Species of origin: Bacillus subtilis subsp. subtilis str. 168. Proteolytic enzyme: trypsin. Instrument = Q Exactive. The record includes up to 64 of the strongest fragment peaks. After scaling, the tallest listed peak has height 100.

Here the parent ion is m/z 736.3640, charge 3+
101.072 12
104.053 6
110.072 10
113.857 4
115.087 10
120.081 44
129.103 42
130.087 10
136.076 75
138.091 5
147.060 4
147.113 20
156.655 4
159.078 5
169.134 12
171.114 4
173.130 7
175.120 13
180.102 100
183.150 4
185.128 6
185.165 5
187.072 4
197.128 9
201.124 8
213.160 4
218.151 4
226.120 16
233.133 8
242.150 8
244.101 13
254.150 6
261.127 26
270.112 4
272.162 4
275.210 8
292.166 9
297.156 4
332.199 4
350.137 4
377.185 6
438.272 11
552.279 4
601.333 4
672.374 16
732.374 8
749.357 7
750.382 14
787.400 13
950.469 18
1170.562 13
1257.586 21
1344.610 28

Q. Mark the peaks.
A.
| m/z | ion |
|---|---|
| 147.113 | y1 |
| 275.210 | y2 |
| 438.272 | y3 |
| 601.333 | y4 |
| 672.374 | y5 |
| 787.400 | y6 |
| 950.469 | y7 |
| 1170.562 | y9 |
| 1257.586 | y10 |
| 1344.610 | y11 |
| 261.127 | b2 |
| 750.382 | b7 |
| 129.103 | y1-H2O |
| 130.087 | y1-NH3 |
| 197.128 | b2-CH4SO |
| 732.374 | b7-H2O |
| 233.133 | a2 |
| 159.078 | internal GT |
| 171.114 | internal LG |
| 173.130 | internal LS-CO |
| 185.128 | internal AL |
| 187.072 | internal DA |
| 201.124 | internal LS |
| 254.150 | internal LGT-H2O |
| 272.162 | internal LGT |
| 292.166 | internal YK |
| 332.199 | internal FAL |
| 350.137 | internal YDA |
| 377.185 | internal GTFA |
| 104.053 | imm. M |
| 120.081 | imm. F |
| 136.076 | imm. Y |

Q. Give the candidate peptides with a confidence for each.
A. IM[Oxidation]LGTFALSSGYYDAYYKK (secure)

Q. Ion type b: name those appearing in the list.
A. b2 and b7.

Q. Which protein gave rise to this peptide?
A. Glutamyl-tRNA(Gln) amidotransferase subunit A (gatA, O06491), residues 359 to 377.

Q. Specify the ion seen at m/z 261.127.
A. m/z 261.127 is identified as b2, representing the first 2 residues (IM), charge 1+.